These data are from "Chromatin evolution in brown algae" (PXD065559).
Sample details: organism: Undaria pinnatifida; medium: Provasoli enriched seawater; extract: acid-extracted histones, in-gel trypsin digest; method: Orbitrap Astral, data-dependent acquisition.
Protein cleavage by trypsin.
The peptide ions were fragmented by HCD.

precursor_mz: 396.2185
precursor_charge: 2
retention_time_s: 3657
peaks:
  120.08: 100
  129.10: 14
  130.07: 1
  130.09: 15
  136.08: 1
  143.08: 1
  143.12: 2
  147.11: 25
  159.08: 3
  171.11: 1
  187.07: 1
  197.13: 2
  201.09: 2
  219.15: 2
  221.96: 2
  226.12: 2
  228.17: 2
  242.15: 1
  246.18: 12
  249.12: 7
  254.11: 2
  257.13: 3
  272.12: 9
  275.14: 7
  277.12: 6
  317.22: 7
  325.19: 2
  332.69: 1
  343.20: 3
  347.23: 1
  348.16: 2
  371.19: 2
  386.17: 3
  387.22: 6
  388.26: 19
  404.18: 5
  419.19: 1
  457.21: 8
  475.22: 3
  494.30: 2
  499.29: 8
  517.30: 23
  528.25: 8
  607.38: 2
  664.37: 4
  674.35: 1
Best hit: [Formyl]-VFEAAVK - moderate
Precursor neutral mass: 790.422 Da
Peak annotations: 120.08 (imm. F) | 147.11 (y1+) | 517.30 (y5+) | 388.26 (y4+) | 130.09 (y1-NH3+) | 129.10 (y1-H2O+) | 246.18 (y2+) | 272.12 (internal-EAA) | 499.29 (y5-H2O+) | 528.25 (b5-H2O+) | 457.21 (b4-H2O+) | 249.12 (internal-FE-CO) | 317.22 (y3+) | 275.14 (b2+) | 277.12 (internal-FE) | 387.22 (p-H2O++) | 404.18 (b3+) | 664.37 (y6+) | 475.22 (b4+) | 257.13 (b2-H2O+) | 386.17 (b3-H2O+) | 201.09 (internal-EA) | 348.16 (internal-FEA) | 371.19 (internal-EAAV) | 143.12 (internal-AV-CO) | 254.11 (internal-EAA-H2O) | 228.17 (y2-H2O+) | 419.19 (internal-FEAA) | 143.08 (internal-AA) | 171.11 (internal-AV) | 332.69 (y6++) | 242.15 (internal-AAV)